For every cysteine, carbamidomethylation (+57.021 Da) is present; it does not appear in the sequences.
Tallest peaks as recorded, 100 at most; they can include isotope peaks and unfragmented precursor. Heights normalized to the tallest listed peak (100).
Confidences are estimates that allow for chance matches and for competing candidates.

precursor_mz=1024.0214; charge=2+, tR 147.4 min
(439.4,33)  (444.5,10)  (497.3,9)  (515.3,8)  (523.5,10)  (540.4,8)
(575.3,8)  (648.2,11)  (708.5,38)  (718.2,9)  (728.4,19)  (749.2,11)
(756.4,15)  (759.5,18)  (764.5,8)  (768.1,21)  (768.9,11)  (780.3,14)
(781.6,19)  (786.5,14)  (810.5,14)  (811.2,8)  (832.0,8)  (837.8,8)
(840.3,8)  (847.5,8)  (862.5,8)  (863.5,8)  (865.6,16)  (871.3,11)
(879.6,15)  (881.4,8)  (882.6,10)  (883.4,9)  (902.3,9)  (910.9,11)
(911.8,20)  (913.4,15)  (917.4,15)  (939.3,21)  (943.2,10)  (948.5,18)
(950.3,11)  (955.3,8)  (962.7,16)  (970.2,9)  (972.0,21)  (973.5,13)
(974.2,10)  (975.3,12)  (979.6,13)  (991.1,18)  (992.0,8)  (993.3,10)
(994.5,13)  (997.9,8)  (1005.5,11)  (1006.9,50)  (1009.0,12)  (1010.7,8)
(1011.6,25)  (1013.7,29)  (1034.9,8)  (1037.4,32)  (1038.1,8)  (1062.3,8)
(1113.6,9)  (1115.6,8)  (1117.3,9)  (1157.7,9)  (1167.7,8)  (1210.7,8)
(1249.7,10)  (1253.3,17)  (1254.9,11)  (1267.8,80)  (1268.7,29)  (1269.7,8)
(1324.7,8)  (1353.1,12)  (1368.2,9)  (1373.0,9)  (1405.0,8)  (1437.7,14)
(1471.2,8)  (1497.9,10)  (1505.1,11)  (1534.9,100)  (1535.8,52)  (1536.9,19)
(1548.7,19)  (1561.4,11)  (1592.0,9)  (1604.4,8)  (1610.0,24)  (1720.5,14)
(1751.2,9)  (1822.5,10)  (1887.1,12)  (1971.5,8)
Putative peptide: LINGDPAVTEGE[Methyl]EGLVYTR
Conf.: 80%
Lower-ranked matches: LINGDPAVTEGEE[Methyl]GLVYTR, probability 5%; other, probability 15%
Localization is not certain.
Labelled peaks, assuming the first: y14 (1534.9), y11 (1267.8), y14 isotope (1535.8), y6 (708.5), y3 (439.4), y9 (1037.4), y11 isotope (1268.7), y14++ (768.1), y8-H2O (962.7), y13 (1437.7), y11-H2O (1249.7), b9-H2O (863.5), b10 (1010.7), b9 (881.4), y7 (837.8), b12 (1210.7)

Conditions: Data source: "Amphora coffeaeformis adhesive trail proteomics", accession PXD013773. The sample under study is from Amphora coffeiformis. Conditions of this sample: material: adhesive trail material. Enzymatic digestion was performed using trypsin. Low-resolution MS/MS; allow 0.5 m/z on fragment masses.